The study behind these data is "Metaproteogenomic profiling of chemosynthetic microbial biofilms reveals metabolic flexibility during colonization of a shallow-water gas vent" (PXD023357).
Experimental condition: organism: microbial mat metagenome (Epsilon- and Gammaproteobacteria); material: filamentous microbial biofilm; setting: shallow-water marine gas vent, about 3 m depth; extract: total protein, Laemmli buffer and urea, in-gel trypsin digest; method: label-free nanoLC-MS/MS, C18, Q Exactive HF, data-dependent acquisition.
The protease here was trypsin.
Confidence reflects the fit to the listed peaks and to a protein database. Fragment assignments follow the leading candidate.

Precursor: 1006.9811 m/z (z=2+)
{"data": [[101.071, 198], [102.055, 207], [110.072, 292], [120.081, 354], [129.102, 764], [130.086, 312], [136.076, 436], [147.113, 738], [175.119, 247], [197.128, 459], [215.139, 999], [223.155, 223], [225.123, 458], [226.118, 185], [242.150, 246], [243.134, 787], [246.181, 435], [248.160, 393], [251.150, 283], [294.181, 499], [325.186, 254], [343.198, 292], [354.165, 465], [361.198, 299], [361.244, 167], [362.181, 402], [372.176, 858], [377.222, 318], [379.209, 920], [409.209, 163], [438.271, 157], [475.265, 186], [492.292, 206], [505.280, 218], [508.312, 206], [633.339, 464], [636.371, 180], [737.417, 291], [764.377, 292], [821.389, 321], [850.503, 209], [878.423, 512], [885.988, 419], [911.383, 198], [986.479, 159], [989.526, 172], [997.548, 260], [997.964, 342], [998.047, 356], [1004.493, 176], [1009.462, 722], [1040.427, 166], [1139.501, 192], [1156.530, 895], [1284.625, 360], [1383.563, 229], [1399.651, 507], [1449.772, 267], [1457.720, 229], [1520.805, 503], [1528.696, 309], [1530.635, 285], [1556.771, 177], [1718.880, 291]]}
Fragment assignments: 147.113 -> y(1), 246.181 -> y(2), 377.222 -> y(3), 505.280 -> y(4), 633.339 -> y(6), 764.377 -> y(7), 878.423 -> y(8), 1009.462 -> y(9), 1156.530 -> y(10), 1284.625 -> y(11), 1399.651 -> y(12), 1528.696 -> y(13), 821.389 -> y(14)++, 243.134 -> b(2), 372.176 -> b(3), 1004.493 -> b(8), 129.102 -> y(1)-H2O, 130.086 -> y(1)-NH3, 1139.501 -> y(10)-NH3, 225.123 -> b(2)-H2O, 354.165 -> b(3)-H2O, 986.479 -> b(8)-H2O, 102.055 -> a(1), 215.139 -> a(2), 997.964 -> parent-H2O++, 101.071 -> imm Q, 120.081 -> imm F
Hits:
1. EIELEDKFMNMGAQMVK (0.99)
Modifications: none | Monoisotopic mass: 2011.9417 Da | Precursor error: +2.9 ppm | Cleavages seen: 14 of 16 | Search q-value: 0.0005